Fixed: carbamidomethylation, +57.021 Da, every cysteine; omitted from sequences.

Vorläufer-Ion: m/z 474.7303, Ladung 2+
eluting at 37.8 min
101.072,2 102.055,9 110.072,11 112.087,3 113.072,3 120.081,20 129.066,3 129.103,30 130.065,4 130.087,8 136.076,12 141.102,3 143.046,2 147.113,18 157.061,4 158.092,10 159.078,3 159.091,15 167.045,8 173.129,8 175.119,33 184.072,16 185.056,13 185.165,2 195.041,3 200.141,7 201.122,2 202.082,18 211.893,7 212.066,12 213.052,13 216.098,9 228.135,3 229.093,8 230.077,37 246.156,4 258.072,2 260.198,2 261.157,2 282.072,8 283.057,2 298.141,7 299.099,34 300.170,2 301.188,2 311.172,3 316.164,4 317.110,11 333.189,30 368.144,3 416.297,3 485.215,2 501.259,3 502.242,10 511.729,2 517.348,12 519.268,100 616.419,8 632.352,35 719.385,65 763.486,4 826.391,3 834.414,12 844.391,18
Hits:
- NDSIWSAR (0.99)
Modifications: none
Calculated monoisotopic mass: 947.4461 Da
Precursor mass error: -0.0 ppm
Bond coverage: 7 of 7
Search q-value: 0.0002
From protein: FAD-linked oxidase (CD630_11730, Q18B31)
Location: 320-327
Observed mass: 947.446 Da
Order taken from the database: none
Peak labels: 112.087 -> imm R-NH3; 158.092 -> y1-NH3; 159.078 -> int. SA; 159.091 -> imm W; 173.129 -> int. SI-CO; 175.119 -> y1; 201.122 -> int. SI; 202.082 -> a2; 212.066 -> b2-H2O; 213.052 -> b2-NH3; 230.077 -> b2; 246.156 -> y2; 299.099 -> b3-H2O; 300.170 -> int. IW; 316.164 -> y3-NH3; 317.110 -> b3; 333.189 -> y3; 501.259 -> y4-H2O; 502.242 -> y4-NH3; 519.268 -> y4; 632.352 -> y5; 719.385 -> y6; 834.414 -> y7

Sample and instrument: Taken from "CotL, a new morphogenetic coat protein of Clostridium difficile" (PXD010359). The sample derives from Clostridioides difficile 630. Recorded for this sample: strain: 630; material: spores; extract: total spore proteins, urea 8 M. The digest was prepared with trypsin. Instrument used: Q Exactive HF. Fragmentation used: HCD.